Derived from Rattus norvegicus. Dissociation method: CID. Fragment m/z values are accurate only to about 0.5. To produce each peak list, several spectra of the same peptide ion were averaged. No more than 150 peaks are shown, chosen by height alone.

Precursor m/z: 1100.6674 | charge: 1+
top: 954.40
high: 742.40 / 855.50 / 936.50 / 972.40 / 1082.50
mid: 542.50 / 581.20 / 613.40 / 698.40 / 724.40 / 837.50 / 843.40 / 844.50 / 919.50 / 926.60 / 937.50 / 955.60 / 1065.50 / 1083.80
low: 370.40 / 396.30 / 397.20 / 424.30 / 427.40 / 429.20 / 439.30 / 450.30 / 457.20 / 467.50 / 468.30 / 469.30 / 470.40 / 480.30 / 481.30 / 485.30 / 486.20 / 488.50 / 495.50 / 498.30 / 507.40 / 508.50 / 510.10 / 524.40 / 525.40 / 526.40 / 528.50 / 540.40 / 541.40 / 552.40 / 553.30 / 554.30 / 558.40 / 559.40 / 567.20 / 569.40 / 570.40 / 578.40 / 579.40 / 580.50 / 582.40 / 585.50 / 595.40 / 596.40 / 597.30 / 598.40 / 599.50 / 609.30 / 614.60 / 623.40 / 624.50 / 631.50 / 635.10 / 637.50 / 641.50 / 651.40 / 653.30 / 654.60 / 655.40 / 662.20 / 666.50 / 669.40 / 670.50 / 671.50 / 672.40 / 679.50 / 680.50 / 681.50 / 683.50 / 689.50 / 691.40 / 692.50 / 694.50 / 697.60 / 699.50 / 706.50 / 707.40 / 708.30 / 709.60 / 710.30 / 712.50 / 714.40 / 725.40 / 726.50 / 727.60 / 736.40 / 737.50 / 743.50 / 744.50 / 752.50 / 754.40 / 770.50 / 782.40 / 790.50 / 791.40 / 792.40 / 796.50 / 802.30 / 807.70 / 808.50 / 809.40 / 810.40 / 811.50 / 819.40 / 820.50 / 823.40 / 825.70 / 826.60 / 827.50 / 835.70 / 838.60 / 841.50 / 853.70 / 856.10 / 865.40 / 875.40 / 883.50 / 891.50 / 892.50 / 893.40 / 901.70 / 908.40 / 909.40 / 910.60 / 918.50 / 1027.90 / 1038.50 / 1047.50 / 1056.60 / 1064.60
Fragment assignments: b(6)-H2O+ 595.40, b(6)+ 613.40, b(6)+ 13C 614.60, b(7)-H2O+ 724.40, b(7)-H2O+ 13C 725.40, b(7)+ 742.40, b(8)-H2O+ 837.50, b(8)-H2O+ 13C 838.60, b(8)+ 855.50, b(9)-H2O+ 936.50, b(9)-H2O+ 13C 937.50, b(9)+ 954.40, b(9)+ 13C 955.60
What it could be:
  KQTALAELVK: almost certain, 99%
Molecular formula: C49H89N13O15 | Calculated mass: 1099.6601 Da | Backbone bonds with an ion: 4 of 9 | From protein: Albumin (Alb, P02770) | Protein's organism: Rattus norvegicus | Order not shown by the fragments: K1-A6